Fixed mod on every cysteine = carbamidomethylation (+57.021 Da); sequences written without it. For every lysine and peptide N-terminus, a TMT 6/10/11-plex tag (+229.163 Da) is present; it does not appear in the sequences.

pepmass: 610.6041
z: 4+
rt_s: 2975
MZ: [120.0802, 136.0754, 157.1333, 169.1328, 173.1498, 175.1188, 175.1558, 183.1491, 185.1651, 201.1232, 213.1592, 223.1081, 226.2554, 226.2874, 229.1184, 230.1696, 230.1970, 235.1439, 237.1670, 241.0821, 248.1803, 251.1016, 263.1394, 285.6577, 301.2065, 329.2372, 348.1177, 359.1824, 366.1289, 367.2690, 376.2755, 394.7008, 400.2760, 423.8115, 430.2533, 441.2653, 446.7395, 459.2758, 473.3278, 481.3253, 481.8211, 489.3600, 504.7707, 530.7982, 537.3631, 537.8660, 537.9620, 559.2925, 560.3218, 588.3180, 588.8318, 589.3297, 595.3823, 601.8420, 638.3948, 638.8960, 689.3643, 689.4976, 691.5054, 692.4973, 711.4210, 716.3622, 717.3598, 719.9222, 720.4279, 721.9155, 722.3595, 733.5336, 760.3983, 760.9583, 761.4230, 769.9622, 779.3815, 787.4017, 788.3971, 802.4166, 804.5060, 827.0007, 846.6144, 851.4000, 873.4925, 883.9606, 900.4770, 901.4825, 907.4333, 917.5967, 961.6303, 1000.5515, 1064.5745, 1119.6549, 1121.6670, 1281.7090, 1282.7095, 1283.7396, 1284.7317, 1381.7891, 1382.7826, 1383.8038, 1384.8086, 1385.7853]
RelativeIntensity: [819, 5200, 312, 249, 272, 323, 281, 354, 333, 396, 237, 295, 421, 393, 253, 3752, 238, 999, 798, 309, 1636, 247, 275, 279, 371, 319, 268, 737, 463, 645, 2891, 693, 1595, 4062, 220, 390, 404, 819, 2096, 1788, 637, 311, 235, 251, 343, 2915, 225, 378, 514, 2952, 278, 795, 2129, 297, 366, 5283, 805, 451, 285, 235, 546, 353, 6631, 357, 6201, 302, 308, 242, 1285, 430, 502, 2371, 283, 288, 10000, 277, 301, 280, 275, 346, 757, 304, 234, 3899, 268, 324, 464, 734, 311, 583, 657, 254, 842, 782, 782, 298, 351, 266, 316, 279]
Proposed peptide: AGTEEAIVYSDIDLKK, probability 99%
Formula: C101[13C]12H186N21[15N]3O34
Intensity explained: 71%
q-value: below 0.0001
Source protein: Omega-amidase NIT2 (NIT2, Q9NQR4)
Location: 235-250
Organism: Homo sapiens
Measured neutral mass: 2438.387 Da
Residues whose order the peaks leave open: G2-T3
Matched peaks: Imm-Y (136.0754), int IV-CO (185.1651), int DI-CO (201.1232), int IV (213.1592), int YS-CO (223.1081), int DI (229.1184), cleaved tag (230.1696), int VY-CO (235.1439), int YS (251.1016), int VY (263.1394), b1 (301.2065), int YSD-H2O (348.1177), int YSD (366.1289), y2(2+) (367.2690), y1 (376.2755), y3(2+) (423.8115), b3-H2O (441.2653), b3 (459.2758), y4(2+) (481.3253), y5(2+) (537.8660), a4 (560.3218), b4 (588.3180), y6(2+) (595.3823), y7(2+) (638.8960), a5 (689.3643), y8-H2O(2+) (711.4210), b5 (717.3598), y8(2+) (720.4279), y2 (733.5336), a6 (760.3983), y9-H2O(2+) (760.9583), y9(2+) (769.9622), b6 (788.3971), y3 (846.6144), a7 (873.4925), b7 (901.4825), b8 (1000.5515)

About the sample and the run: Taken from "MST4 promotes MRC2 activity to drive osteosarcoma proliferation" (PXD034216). The sample was taken from Homo sapiens. Recorded for this sample: strain: SaOS-2; material: osteosarcoma cells; tmt mix: MST4 overexpression and empty vector control, three replicates each. The proteins had been digested by trypsin. The instrument was Orbitrap Fusion, and the fragmentation method was HCD.